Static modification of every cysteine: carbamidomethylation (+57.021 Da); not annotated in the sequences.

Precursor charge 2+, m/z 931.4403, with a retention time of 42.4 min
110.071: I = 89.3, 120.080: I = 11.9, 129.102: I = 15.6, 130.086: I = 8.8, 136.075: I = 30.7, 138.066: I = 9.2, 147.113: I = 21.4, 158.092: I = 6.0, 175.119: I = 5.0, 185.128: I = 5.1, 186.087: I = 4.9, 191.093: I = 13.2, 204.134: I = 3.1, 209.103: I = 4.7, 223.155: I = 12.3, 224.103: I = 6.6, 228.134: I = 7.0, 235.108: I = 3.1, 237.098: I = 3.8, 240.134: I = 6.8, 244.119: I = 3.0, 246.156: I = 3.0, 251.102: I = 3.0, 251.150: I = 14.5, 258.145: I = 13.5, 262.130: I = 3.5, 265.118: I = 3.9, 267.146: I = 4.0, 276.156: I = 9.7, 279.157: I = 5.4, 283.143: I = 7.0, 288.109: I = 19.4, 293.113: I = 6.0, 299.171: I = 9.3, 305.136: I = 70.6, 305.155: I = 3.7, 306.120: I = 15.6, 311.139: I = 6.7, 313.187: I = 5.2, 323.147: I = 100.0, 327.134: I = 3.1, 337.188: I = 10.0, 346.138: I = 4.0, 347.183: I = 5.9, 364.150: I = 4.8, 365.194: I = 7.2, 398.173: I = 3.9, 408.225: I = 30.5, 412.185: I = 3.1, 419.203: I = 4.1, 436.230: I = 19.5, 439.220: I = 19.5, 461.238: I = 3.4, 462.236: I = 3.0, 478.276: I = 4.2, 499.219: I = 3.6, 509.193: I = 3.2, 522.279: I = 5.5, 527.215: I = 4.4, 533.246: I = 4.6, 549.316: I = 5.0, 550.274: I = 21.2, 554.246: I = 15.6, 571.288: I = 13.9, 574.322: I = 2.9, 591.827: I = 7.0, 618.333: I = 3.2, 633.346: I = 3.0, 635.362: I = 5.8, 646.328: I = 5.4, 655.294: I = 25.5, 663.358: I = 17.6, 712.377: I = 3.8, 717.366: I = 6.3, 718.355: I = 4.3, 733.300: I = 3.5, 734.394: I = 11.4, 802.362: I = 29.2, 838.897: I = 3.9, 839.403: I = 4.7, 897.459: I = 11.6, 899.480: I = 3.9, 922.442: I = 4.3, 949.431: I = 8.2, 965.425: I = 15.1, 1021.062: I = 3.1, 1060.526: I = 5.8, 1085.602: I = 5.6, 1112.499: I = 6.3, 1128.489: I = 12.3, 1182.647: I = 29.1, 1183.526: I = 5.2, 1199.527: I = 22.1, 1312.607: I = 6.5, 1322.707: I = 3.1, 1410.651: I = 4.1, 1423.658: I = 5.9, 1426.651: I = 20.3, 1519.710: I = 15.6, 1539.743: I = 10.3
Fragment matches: no assignments
Top hit: unassigned
Measured neutral mass: 1860.866 Da

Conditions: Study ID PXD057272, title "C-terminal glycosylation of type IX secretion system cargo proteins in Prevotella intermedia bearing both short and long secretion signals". Source organism: Prevotella intermedia ATCC 25611 = DSM 20706. Enzyme used for proteolysis: trypsin. Which instrument? Orbitrap Fusion Lumos.